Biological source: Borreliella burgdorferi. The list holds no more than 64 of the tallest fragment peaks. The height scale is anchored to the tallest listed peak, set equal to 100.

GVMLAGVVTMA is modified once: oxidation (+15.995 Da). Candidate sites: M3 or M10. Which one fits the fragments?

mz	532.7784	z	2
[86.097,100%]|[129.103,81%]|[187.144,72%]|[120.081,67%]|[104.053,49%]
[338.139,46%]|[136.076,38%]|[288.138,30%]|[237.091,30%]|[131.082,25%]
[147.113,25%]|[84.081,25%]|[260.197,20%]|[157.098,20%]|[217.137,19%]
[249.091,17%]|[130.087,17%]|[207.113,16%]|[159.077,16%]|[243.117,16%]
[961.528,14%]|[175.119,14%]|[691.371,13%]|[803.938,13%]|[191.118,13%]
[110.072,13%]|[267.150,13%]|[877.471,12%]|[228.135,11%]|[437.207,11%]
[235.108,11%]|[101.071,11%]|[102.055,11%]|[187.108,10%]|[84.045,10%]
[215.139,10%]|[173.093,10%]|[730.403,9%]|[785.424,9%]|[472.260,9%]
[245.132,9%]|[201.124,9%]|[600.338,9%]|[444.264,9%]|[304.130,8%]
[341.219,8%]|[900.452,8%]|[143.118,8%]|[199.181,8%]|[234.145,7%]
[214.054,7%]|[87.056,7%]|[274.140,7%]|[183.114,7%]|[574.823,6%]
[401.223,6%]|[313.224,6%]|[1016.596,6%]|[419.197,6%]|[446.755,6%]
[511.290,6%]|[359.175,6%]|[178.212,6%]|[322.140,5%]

Supporting ion data: y2 at 237.091, b3 at 288.138 and y3 at 338.139. Fit: M10, not M3. The peptide is GVMLAGVVTM(+15.99)A; the site is M10.

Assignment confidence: high
Annotated peaks: 86.097 (imm L/I), 104.053 (imm M), 129.103 (a2), 157.098 (b2), 173.093 (y2-CH4SO), 228.135 (AGV internal), 237.091 (y2), 274.140 (y3-CH4SO), 288.138 (b3), 338.139 (y3), 341.219 (LAGV internal), 401.223 (b4), 419.197 (y4-H2O), 437.207 (y4), 444.264 (a5), 472.260 (b5), 600.338 (y7-CH4SO)